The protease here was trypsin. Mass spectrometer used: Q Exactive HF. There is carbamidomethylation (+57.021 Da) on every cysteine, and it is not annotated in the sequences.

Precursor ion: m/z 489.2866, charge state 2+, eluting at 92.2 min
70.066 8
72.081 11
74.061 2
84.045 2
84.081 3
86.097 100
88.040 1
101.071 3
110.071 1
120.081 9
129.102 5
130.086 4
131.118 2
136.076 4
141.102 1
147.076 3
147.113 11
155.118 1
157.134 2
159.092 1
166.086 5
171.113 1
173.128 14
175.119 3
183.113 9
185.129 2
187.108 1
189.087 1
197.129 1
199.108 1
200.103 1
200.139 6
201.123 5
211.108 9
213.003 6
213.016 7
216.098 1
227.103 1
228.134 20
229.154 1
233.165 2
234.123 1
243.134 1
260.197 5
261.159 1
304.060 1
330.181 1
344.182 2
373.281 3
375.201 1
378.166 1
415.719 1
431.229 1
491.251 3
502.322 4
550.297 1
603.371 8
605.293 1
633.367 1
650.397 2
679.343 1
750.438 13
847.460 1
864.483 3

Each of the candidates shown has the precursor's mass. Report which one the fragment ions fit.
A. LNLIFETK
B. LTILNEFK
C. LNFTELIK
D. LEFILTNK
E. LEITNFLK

C, namely LNFTELIK. Count of matched b and y ions: 4 for A, 2 for B, 10 for C, 4 for D and 5 for E.

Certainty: near certain
Peak assignments:
- 86.097: L/I immonium
- 228.134: b(2)
- 750.438: y(6)
- 147.113: y(1)
- 120.081: F immonium
- 211.108: b(2)-NH3
- 603.371: y(5)
- 200.139: a(2)
- 129.102: y(1)-H2O
- 260.197: y(2)
- 130.086: y(1)-NH3
- 502.322: y(4)
- 84.081: K-NH3 immonium
- 373.281: y(3)
- 491.251: int. FTEL
- 864.483: y(7)
- 74.061: T immonium
- 84.045: E-H2O immonium
- 344.182: int. TEL
- 847.460: y(7)-NH3
- 243.134: int. EL
- 378.166: int. FTE
- 605.293: b(5)
- 375.201: b(3)